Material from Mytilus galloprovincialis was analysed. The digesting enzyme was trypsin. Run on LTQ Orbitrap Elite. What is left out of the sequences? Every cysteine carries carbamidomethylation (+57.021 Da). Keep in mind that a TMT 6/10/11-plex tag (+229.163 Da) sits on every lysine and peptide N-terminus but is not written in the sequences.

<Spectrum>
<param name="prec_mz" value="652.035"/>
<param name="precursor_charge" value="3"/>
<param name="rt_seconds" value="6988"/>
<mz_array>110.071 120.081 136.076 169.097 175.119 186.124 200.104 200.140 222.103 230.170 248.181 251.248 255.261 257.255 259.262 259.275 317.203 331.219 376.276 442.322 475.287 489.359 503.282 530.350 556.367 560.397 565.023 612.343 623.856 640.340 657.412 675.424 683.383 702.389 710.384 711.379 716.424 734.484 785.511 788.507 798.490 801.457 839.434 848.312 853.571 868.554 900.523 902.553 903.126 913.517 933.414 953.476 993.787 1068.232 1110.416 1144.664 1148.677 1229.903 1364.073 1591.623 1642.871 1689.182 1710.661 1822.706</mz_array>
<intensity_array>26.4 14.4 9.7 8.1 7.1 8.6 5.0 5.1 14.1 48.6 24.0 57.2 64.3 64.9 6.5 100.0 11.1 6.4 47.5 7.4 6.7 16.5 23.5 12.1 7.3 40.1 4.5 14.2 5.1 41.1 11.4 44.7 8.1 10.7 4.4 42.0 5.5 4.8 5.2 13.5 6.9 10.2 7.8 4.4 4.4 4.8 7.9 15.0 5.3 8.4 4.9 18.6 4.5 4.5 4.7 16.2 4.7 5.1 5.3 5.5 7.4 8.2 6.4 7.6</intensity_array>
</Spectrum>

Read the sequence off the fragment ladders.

For precursor m/z 652.035 and charge 3+: neutral mass 1953.083 Da.

y ions in order from the C-terminus, measured from water plus a proton (19.018):
y1 376.276: +357.258 = K(+229.16)
y2 489.359: +113.083 = L/I
y3 560.397: +71.038 = A
y4 675.424: +115.027 = D
y5 788.507: +113.083 = L/I
y6 902.553: +114.046 = N
How far from the last y ion to MH+? 1051.54 = an unassigned stretch

b ladder, starting at 1.007 for a proton, read from the N-terminus:
b1 317.203: +316.196 = S with the terminal +229.16
b2 503.282: +186.079 = W
b3 640.340: +137.058 = H
b4 711.379: +71.039 = A
b5 839.434: +128.055 = Q
b6 953.476: +114.042 = N

Given the precursor mass, the b ion at 953.476 and the y ion at 902.553 break bonds that are 99.07 apart: V

The peptide SWHAQNVNIDALK is the match, with a theoretical mass of 1953.084 Da. Telling L from I takes more than these masses.

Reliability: 99%
What each peak is:
ion	m/z
y1	376.276
y2	489.359
y3	560.397
y4	675.424
y5	788.507
y6	902.553
b1	317.203
b2	503.282
b3	640.340
b4	711.379
b5	839.434
b6	953.476
y4-H2O	657.412
a2	475.287
a3	612.343
a4	683.383
Imm-H	110.071
tag ion	230.170